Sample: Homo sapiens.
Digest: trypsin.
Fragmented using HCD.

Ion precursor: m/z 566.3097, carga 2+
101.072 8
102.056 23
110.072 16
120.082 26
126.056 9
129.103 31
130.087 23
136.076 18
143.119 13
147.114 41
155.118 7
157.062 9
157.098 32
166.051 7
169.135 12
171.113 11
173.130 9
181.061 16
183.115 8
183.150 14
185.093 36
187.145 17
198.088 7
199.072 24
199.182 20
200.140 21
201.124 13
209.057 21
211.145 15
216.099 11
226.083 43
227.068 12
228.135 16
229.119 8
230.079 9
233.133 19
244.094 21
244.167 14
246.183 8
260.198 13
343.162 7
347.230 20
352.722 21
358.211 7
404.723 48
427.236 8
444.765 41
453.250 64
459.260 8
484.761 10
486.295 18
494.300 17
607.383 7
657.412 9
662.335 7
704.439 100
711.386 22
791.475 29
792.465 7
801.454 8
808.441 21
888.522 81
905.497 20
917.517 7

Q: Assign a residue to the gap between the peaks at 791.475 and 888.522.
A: For a gap of 97.047, the match is proline (P), with residue mass 97.053.

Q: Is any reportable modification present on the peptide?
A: No, nothing to report.

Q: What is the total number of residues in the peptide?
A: 10 amino acid residues.

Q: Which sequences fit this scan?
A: ENPSPLFSIK
Reliability: 0.99

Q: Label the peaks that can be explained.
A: 102.056 -> a1, 120.082 -> immonium F, 129.103 -> y1-H2O, 130.087 -> y1-NH3, 147.114 -> y1, 157.098 -> PS-CO internal, 173.130 -> SI-CO internal, 183.115 -> SI-H2O internal, 183.150 -> PL-CO internal, 185.093 -> PS internal, 201.124 -> SI internal, 211.145 -> PL internal, 216.099 -> a2, 226.083 -> b2-H2O, 227.068 -> b2-NH3, 244.094 -> b2, 260.198 -> y2, 347.230 -> y3, 352.722 -> y6++, 444.765 -> y8++, 494.300 -> y4, 607.383 -> y5, 704.439 -> y6, 791.475 -> y7, 888.522 -> y8

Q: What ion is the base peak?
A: The ion y6 gives the peak at m/z 704.439; it corresponds to the last 6 residues (PLFSIK), charge 1+.

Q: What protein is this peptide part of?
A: PHD and RING finger domain-containing protein 1 (PHRF1, Q9P1Y6), residues 811 to 820.

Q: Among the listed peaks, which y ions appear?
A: y1, y2, y3, y4, y5, y6, y7 and y8.